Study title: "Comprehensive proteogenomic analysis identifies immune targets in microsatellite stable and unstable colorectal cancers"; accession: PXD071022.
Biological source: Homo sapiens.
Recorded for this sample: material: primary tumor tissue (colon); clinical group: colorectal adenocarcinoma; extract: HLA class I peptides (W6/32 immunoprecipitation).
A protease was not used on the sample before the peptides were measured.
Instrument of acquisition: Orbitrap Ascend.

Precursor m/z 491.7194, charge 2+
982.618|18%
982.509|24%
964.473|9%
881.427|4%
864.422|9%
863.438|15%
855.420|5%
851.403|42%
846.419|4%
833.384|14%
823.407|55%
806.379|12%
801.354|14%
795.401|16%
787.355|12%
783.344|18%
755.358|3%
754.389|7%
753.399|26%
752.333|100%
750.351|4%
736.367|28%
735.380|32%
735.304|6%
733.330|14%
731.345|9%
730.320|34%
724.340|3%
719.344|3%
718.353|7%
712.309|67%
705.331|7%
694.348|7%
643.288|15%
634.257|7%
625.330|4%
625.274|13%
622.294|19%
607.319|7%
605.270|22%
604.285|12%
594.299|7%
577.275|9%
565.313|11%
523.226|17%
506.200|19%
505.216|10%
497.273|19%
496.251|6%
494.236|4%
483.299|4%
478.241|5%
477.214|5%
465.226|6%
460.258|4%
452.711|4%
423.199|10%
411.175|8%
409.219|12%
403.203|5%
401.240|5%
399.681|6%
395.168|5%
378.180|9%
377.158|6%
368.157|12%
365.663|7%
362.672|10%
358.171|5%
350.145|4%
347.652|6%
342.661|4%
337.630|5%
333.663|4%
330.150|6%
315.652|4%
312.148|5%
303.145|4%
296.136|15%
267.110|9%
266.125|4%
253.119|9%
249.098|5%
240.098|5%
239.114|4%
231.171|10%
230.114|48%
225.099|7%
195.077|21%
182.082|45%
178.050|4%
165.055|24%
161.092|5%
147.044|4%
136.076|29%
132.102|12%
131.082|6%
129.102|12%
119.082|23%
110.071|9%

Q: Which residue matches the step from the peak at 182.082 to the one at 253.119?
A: Gap of 71.037 observed, consistent with residue mass 71.037 for alanine (A).

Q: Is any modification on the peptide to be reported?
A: Yes, it is modified: oxidation on M6.

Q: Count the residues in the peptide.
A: 9 residues long.

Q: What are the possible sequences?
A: SHAISM(+15.99)SAY
How sure: high, 99%
Competing matches: none

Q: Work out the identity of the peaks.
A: 110.071 [H immonium], 136.076 [Y immonium], 182.082 [y1], 225.099 [b2], 253.119 [y2], 296.136 [b3], 365.663 [b7++], 409.219 [b4], 478.241 [b5-H2O], 496.251 [b5], 625.274 [b6-H2O], 643.288 [b6], 712.309 [b7-H2O], 730.320 [b7], 783.344 [b8-H2O], 801.354 [b8]

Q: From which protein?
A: Exocyst complex component 4 (EXOC4, Q96A65), residues 448 to 456.

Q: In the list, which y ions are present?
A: y1 and y2.

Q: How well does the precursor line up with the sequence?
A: A theoretical m/z of 491.7186 puts the error at +1.7 ppm.

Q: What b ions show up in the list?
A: b2, b3, b4, b5, b6, b7 and b8.